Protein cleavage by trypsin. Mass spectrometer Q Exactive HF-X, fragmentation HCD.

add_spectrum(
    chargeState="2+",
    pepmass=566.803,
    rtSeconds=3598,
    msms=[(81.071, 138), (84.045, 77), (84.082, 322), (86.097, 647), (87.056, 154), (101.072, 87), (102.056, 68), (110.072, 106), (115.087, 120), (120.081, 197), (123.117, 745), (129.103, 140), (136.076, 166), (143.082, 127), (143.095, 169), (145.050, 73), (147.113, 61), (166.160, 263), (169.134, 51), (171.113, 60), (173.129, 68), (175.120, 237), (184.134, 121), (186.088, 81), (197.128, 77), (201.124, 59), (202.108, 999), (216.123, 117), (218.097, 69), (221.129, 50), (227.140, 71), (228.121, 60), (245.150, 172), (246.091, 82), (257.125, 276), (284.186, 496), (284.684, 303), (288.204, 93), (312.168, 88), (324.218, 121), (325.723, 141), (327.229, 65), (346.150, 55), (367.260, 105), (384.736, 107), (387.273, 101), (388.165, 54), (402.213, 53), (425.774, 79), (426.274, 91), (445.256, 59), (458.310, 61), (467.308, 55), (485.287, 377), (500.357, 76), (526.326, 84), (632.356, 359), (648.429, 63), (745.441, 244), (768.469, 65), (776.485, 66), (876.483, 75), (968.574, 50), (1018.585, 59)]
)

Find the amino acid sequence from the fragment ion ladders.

The precursor ion (m/z 566.803, charge 2+) has a neutral mass of 1131.591 Da.

In the y series, reading runs from the C-terminus and begins at water plus a proton (19.018):
y1 175.120: +156.102 = R
y2 288.204: +113.084 = L/I
y3 387.273: +99.069 = V
y4 458.310: +71.037 = A
y? 632.356: +174.046 = a gap consistent with S + S
y? 745.441: +113.085 = L/I
y? 876.483: +131.042 = M
End of the y ladder to MH+: 256.12 = a gap consistent with Q + Q

b-ion ladder, read starting at the N-terminus, from a single proton (1.007):
b2 143.082: +142.075 = a gap consistent with A + A
b3 257.125: +114.043 = N
b4 388.165: +131.040 = M

That gives (142.075 Da)NML(174.046 Da)AVLR; these steps do not settle the rest. Leu and Ile weigh the same, so both are written L.

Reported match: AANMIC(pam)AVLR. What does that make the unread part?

142.075 Da is AA, whose residues add up to 142.074.
174.046 Da is C(pam), whose residues add up to 174.046.
Calculated mass 1131.589 Da; observed 1131.591 Da.

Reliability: 90%
Assigned peaks: 175.120 y1, 288.204 y2, 387.273 y3, 458.310 y4, 632.356 y5, 745.441 y6, 876.483 y7, 143.082 b2, 257.125 b3, 388.165 b4, 115.087 a2, 86.097 immonium L/I, 87.056 immonium N